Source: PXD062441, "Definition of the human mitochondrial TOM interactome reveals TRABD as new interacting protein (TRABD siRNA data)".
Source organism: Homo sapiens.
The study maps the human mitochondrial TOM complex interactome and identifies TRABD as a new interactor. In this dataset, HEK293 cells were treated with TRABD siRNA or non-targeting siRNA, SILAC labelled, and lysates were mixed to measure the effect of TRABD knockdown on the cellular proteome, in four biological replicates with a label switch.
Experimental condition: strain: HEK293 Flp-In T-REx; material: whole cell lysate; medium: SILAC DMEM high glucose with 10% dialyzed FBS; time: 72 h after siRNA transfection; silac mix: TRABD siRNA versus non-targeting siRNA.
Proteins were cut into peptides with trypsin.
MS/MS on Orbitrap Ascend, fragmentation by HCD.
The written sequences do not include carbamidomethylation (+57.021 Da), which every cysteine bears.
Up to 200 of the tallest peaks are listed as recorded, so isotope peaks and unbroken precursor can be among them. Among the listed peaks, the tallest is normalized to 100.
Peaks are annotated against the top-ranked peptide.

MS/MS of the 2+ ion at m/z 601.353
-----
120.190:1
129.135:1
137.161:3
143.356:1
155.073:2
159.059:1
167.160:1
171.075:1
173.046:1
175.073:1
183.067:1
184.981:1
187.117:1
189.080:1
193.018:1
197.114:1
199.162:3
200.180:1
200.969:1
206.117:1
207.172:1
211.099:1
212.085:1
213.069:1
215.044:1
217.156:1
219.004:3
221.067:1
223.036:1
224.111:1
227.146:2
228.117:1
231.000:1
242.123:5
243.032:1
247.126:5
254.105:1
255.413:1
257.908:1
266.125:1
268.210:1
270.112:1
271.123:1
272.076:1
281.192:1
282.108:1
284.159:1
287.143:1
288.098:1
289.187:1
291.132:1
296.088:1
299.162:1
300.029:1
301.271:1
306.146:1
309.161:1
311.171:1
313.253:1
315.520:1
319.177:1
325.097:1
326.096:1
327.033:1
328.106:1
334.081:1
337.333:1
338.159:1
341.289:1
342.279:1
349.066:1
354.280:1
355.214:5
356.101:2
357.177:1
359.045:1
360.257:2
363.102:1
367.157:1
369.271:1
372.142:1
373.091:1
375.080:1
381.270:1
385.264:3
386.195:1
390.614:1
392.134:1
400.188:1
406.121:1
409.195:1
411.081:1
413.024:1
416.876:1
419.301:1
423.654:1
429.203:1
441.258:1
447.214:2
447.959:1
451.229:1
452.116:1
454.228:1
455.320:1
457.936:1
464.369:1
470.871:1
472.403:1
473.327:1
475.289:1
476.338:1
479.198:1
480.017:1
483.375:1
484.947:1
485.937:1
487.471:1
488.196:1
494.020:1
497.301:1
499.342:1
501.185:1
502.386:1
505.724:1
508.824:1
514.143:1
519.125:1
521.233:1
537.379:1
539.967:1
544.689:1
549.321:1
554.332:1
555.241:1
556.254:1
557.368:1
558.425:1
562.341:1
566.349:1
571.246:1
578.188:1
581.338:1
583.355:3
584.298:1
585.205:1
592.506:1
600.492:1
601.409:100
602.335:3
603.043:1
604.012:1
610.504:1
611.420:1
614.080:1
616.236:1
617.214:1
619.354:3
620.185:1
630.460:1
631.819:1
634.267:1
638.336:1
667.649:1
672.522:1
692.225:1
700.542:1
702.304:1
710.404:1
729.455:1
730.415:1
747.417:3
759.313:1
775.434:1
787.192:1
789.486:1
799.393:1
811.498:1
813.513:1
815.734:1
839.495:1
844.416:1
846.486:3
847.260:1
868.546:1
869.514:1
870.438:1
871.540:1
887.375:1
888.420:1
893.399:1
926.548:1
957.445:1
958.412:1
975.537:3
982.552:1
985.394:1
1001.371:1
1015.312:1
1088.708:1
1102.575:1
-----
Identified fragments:
| m/z | ion |
|---|---|
| 475.289 | y4 |
| 562.341 | y5 |
| 619.354 | y6 |
| 747.417 | y7 |
| 846.486 | y8 |
| 975.537 | y9 |
| 583.355 | b5 |
| 730.415 | y7-NH3 |
Likeliest peptide: LLEVQGSR[Label:13C(6)15N(4)]PGK[Label:13C(6)15N(2)] (confidence 55%); alternatively none of these (confidence 45%)